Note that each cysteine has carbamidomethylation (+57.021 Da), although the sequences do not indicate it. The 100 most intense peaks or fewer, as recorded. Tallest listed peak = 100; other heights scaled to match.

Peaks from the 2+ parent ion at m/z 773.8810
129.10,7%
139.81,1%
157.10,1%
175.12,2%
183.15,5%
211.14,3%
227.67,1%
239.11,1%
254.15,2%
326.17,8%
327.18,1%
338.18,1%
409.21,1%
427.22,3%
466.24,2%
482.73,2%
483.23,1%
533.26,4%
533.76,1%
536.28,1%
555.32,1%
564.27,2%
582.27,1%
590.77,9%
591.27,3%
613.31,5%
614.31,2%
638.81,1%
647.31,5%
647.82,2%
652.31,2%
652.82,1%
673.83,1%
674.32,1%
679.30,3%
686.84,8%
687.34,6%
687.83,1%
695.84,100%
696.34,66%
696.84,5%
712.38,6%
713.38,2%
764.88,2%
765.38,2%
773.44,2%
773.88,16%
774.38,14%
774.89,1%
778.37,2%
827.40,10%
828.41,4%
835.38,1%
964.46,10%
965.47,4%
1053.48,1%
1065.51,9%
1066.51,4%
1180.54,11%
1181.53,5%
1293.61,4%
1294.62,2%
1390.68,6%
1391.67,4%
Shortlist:
#1 GVPLDTHDVFQYR (0.99)
Explained intensity: 94% | Backbone bonds with an ion: 11 of 12 | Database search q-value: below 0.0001 | Organism: Homo sapiens | Order taken from the database: G1-V2
Fragment matches:
  129.10 a2
  157.10 b2
  175.12 y1
  183.15 internal-PL-CO
  211.14 internal-PL
  239.11 internal-TH
  254.15 b3
  326.17 internal-PLD
  327.18 internal-PLD iso1
  338.18 y2
  427.22 internal-PLDT
  466.24 y3
  482.73 y7^2+
  483.23 y7^2+ iso1
  533.26 y8^2+
  533.76 y8^2+ iso1
  564.27 internal-PLDTH
  590.77 y9^2+
  591.27 y9^2+ iso1
  613.31 y4
  614.31 y4 iso1
  638.81 y10-NH3^2+
  647.31 y10^2+
  647.82 y10^2+ iso1
  686.84 b12^2+
  687.34 b12^2+ iso1
  695.84 y11^2+
  696.34 y11^2+ iso1
  696.84 y11^2+ iso2
  712.38 y5
  713.38 y5 iso1
  764.88 precursor-H2O^2+
  765.38 precursor-NH3^2+
  773.88 precursor^2+
  774.38 precursor^2+ iso1
  827.40 y6
  828.41 y6 iso1
  964.46 y7
  965.47 y7 iso1
  1065.51 y8
  1066.51 y8 iso1
  1180.54 y9
  1181.53 y9 iso1
  1293.61 y10
  1294.62 y10 iso1
  1390.68 y11

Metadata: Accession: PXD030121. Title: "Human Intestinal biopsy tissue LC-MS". Species: Homo sapiens. The protein sample was treated with trypsin for digestion. Data were collected with HCD fragmentation on Orbitrap Exploris 480.